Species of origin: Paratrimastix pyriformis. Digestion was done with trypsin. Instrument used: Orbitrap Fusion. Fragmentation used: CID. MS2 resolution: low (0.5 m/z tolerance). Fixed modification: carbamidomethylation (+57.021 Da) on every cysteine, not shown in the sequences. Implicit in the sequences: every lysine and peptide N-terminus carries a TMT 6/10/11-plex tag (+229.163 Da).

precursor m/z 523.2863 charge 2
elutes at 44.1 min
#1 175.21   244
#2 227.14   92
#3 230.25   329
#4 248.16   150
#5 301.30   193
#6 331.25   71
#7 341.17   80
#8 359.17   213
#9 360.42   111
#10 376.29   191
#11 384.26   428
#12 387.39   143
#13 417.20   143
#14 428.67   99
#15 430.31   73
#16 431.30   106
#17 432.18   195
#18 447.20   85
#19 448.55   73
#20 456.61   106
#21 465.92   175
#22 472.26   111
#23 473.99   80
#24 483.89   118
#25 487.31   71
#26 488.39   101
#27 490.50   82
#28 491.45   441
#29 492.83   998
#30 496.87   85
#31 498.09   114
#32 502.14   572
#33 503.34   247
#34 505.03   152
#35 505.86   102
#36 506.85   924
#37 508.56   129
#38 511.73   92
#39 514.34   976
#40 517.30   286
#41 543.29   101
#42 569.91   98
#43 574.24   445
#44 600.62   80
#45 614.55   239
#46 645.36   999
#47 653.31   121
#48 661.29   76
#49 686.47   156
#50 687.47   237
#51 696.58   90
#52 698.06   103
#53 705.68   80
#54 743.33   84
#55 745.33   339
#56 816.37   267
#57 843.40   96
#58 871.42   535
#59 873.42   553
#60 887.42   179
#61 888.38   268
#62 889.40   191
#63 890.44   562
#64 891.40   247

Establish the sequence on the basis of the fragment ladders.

Charge 2+ and m/z 523.2863 put the neutral mass of the precursor at 1044.558 Da.

y ladder from the C-terminus, baseline water + proton = 19.018:
y1 175.21: +156.19 = R
y(n) 472.26: +297.05 = a gap consistent with C(+57.02) + H
y(n) 543.29: +71.03 = A
y(n) 745.33: +202.04 = a gap consistent with A + M, or D + S, or T + T
Gap from the last y ion to MH+: 300.24 = A with the terminal +229.16

b series read N-terminus first; origin at a proton (1.007):
b1 301.30: +300.29 = A with the terminal +229.16
b2 432.18: +130.88 = M
b4 574.24: +142.06 = possibly A + A
b5 645.36: +71.12 = A
b7 871.42: +226.06 = a gap consistent with E + P, or L/I + L/I
Beyond the last b ion, up to the whole peptide (MH+, less water): 156.13 = R

Between the cleavages of b 432.18 and y 543.29, by the precursor mass: 71.10 = A

Together the steps give AMAAA<226.06>R, with each open stretch written as its mass.

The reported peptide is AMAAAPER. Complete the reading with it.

PE weighs 226.095, for the gap of 226.06.
Calculated mass 1044.559 Da; observed 1044.558 Da.

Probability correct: 0.98
Labelled peaks:
mz,ion
645.36,b5
514.34,precursor-18^2
871.42,b7
574.24,b4
745.33,y7
175.21,y1
432.18,b2
301.30,b1
472.26,y4
543.29,y5